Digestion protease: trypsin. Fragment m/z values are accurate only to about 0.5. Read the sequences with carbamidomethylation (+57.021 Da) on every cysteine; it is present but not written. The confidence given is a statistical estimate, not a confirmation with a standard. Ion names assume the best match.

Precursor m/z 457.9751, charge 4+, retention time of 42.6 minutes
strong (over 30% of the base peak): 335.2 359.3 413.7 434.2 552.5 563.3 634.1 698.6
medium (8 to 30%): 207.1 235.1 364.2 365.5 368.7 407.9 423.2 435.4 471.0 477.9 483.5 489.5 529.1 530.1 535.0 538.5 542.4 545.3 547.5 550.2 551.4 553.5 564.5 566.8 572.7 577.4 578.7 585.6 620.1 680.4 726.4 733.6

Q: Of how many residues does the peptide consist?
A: Peptide length = 14 residues.

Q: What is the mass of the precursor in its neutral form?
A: (m/z − 1.00728) × 4 = 1827.871 Da.

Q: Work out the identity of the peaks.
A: 335.2: y2 | 434.2: y3 | 563.3: y4 | 726.4: y5 | 733.6: y11 2+ | 489.5: y11 3+ | 364.2: b3 | 413.7: b7 2+ | 471.0: b8 2+ | 634.1: b10 2+ | 698.6: b11 2+ | 545.3: y4-H2O | 552.5: b9 2+ or b13 3+ | 435.4: y3 M+1 | 564.5: y4 M+1

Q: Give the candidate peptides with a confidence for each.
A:
1. LIHPLDHNYYEVCR	99%

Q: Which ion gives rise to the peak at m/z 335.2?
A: Ion: y2. m/z: 335.2. Corresponds to the last 2 residues (CR), charge 1+.

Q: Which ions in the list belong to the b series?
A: b3, b7, b8, b10 and b11.

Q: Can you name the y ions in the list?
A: y2, y3, y4, y5 and y11.